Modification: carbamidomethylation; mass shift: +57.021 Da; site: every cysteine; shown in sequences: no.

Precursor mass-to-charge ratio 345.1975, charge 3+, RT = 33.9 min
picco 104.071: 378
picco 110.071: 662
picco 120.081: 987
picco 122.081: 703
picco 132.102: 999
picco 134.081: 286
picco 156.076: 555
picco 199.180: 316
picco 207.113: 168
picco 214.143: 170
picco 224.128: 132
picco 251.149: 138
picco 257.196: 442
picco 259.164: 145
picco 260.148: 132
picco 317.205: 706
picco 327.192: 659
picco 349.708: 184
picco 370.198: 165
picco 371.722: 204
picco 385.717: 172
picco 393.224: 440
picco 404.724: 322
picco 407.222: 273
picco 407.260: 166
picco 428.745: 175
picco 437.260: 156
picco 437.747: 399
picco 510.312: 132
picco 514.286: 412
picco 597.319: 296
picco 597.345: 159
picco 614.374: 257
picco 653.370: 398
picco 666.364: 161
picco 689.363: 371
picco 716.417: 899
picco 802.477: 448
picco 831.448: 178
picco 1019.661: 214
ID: APRKGSFSAL
Certainty: fairly high
Molecular formula: C46H76N14O13; Calculated monoisotopic mass: 1032.5716 Da; Precursor error: -0.9 ppm; Backbone bonds with an ion: 4 of 9; Source protein: Cullin-4A (CUL4A, Q13619); Residues: 5-14; Protein's organism: Homo sapiens; Order not shown by the fragments: A1-G5, F7-S8
Explained peaks: y1 (132.102) | immonium F (120.081) | b8-18^2 (407.222) | b8 (831.448) | b6 (597.345) | b5 (510.312)

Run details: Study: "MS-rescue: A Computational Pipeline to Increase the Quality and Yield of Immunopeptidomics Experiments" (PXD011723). Taxonomy: Homo sapiens. Prep note: protease digestion skipped. For these measurements the instrument was Orbitrap Fusion Lumos.